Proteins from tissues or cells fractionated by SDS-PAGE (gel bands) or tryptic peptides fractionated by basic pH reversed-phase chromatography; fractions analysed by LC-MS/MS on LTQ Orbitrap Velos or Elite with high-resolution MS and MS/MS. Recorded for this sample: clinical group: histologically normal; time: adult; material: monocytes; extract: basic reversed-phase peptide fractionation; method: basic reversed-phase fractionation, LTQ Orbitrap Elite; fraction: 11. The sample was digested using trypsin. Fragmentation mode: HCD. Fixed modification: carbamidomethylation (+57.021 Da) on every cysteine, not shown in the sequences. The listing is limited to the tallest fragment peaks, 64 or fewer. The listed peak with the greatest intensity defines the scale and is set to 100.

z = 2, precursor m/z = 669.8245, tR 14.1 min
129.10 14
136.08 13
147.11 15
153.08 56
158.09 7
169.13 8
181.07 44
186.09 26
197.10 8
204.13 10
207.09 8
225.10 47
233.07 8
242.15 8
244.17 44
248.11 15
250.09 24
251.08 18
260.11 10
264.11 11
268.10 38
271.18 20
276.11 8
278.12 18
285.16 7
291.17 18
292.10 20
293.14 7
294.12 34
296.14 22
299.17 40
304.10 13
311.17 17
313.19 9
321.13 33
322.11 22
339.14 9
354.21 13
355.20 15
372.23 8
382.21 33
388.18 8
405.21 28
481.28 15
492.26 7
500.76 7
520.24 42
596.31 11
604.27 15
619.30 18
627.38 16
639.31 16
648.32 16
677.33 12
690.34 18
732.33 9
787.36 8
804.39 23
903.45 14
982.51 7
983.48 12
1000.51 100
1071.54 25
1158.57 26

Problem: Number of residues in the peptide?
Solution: It has 13 residues.

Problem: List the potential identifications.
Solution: [Carbamyl]-HSAPVNAVDNSGK
Estimated probability: 99%

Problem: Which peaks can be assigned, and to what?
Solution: y1-H2O (129.10), y1 (147.11), a1 (153.08), int. NA-CO (158.09), b1 (181.07), int. NA (186.09), y2 (204.13), b2-H2O (250.09), b2 (268.10), int. VNA (285.16), y3 (291.17), int. PVN (311.17), b3-H2O (321.13), b3 (339.14), int. SAPV (355.20), int. APVN (382.21), y4-NH3 (388.18), y4 (405.21), int. PVNAV (481.28), y10^2 (500.76), y5 (520.24), int. PVNAVD (596.31), y6 (619.30), y7 (690.34), y8-NH3 (787.36), y8 (804.39), y9 (903.45), y10-NH3 (983.48), y10 (1000.51), y11 (1071.54), y12 (1158.57)

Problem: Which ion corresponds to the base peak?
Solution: That's y10 at m/z 1000.51, in other words the last 10 residues (PVNAVDNSGK), charge 1+.

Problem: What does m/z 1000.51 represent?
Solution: The ion at m/z 1000.51 is y10, corresponding to the last 10 residues (PVNAVDNSGK), charge 1+.

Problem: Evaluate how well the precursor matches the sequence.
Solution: The calculated m/z equals 669.8235; accordingly, the error equals +1.5 ppm.